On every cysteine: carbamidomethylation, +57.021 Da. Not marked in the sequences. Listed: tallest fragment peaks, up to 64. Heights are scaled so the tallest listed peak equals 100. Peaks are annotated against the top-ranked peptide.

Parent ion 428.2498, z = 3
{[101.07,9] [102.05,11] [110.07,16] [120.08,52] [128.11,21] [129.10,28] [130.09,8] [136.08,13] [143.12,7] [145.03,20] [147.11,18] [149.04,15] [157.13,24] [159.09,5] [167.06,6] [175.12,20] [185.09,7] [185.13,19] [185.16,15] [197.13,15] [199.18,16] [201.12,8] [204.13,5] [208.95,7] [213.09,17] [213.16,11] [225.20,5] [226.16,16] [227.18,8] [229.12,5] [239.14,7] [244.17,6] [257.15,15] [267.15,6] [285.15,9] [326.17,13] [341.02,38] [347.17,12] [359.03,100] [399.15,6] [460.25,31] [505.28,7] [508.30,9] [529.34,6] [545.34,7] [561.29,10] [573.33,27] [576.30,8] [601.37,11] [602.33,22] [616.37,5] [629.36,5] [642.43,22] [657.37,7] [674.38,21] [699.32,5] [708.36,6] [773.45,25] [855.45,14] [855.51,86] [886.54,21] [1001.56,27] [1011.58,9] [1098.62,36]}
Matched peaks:
| m/z | ion |
|---|---|
| 175.12 | y_1 +R |
| 545.34 | y_4 +EIK |
| 674.38 | y_5 +E |
| 773.45 | y_6 +V |
| 886.54 | y_7 +L |
| 1001.56 | y_8 +D |
| 1098.62 | y_9 +P |
| 185.13 | b_2 +LA |
| 157.13 | a_2 |
| 102.05 | imm(E) |
Interpretation: LAPDLVEEIKR
Probability: 99%
Next best: -
Mods: none
Formula: C57H99N15O18
Monoisotopic mass: 1281.7293 Da
Precursor error: -1.3 ppm
Matched intensity: 20%
Bonds covered: 7 of 10
Precursor neutral mass: 1281.728 Da
Residues the ladder does not order: L1-A2, E8-K10

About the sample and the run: The sample was sourced from Nicotiana benthamiana. Sample details: material: leaf nuclear fractions and isolated Cajal bodies; extract: fluorescence-activated sorted nuclei and particles, crosslink reversed; method: label-free, Orbitrap Exploris 480, top20 HCD; pooled peak list. Protease for the digest: trypsin. Charge deconvolution was applied to those fragments whose charge was readable.